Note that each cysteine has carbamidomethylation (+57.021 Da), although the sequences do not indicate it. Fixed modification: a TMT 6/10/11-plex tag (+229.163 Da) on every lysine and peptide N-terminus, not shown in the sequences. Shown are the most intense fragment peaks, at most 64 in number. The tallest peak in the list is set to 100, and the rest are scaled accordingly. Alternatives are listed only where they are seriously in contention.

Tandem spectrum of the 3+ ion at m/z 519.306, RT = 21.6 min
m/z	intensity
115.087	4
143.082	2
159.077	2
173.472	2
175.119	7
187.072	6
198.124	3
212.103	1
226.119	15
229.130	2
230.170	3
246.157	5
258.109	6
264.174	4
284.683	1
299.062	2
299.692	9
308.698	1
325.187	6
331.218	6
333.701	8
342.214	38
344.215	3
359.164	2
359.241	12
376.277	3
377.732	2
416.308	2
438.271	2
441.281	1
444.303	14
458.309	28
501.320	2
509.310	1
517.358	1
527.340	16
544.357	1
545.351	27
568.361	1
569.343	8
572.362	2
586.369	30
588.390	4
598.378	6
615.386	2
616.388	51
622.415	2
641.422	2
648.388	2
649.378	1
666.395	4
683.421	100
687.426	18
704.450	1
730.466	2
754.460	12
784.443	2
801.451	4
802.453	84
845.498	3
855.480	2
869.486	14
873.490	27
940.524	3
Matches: {"TITAADAPQVLAR": 0.99}
Chemical formula: C65[13C]4H119N18[15N]O21 | Matched intensity: 92% | Backbone bonds with an ion: 12 of 12 | From protein: EF-hand domain-containing protein (CHLRE_03g200000v5, A8IXR2)
Peaks accounted for: {"int AA-CO": 115.087, "int AA": 143.082, "int AD-CO": 159.077, "y1": 175.119, "int AD": 187.072, "int PQ-CO": 198.124, "int PQ": 226.119, "y2-NH3": 229.130, "tag ion": 230.170, "y2": 246.157, "int AAD": 258.109, "int PQV": 325.187, "b1": 331.218, "y6-NH3^2": 333.701, "y6^2": 342.214, "y3": 359.241, "y7^2": 377.732, "a2": 416.308, "int PQVL": 438.271, "y4-NH3": 441.281, "b2": 444.303, "y4": 458.309, "int PQVLA": 509.310, "a3": 517.358, "b3-H2O": 527.340, "b3": 545.351, "y5-NH3": 569.343, "y5": 586.369, "a4": 588.390, "b4-H2O": 598.378, "b4": 616.388, "y6-NH3": 666.395, "y6": 683.421, "b5": 687.426, "y7": 754.460, "b6-H2O": 784.443, "b6": 802.453, "a7": 845.498, "b7-H2O": 855.480, "y8": 869.486, "b7": 873.490, "y9": 940.524}

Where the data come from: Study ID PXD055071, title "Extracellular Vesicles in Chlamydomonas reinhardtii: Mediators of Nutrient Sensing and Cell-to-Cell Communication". The sample was prepared from Chlamydomonas reinhardtii. Recorded for this sample: material: extracellular vesicles from culture medium. The peptides come from proteins digested with trypsin. Fragment spectra were generated by HCD and measured on Orbitrap Fusion.